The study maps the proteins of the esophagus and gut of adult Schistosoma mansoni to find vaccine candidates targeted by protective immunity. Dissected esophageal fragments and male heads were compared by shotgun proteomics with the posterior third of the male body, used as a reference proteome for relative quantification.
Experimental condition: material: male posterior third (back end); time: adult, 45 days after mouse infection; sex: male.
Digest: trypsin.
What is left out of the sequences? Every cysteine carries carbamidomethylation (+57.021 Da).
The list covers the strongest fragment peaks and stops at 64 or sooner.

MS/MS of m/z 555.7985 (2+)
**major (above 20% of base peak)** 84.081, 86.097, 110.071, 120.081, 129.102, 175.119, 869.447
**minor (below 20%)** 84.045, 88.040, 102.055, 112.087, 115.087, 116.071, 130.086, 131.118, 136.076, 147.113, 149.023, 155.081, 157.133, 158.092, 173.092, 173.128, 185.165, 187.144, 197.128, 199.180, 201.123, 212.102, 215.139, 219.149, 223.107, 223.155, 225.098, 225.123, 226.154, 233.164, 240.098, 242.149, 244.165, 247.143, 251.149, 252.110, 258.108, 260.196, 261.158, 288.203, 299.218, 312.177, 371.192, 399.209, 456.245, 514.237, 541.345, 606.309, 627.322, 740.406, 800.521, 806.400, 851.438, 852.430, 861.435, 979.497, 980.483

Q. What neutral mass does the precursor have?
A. A neutral mass of 1109.582 Da follows from (m/z − 1.00728) × 2.

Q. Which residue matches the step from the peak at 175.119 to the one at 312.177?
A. The gap is 137.058, which matches histidine (H), residue mass 137.059.

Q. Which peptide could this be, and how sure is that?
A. IQELIDSHR
Confidence: almost certain

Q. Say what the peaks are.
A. 175.119 [y1], 312.177 [y2], 399.209 [y3], 514.237 [y4], 627.322 [y5], 740.406 [y6], 869.447 [y7], 242.149 [b2], 371.192 [b3], 158.092 [y1-NH3], 851.438 [y7-H2O], 979.497 [y8-H2O], 980.483 [y8-NH3], 225.123 [b2-NH3], 225.098 [internal SH], 240.098 [internal QE-H2O], 258.108 [internal QE], 84.045 [Imm-E-H2O], 86.097 [Imm-L/I], 88.040 [Imm-D], 102.055 [Imm-E], 110.071 [Imm-H], 112.087 [Imm-R-NH3]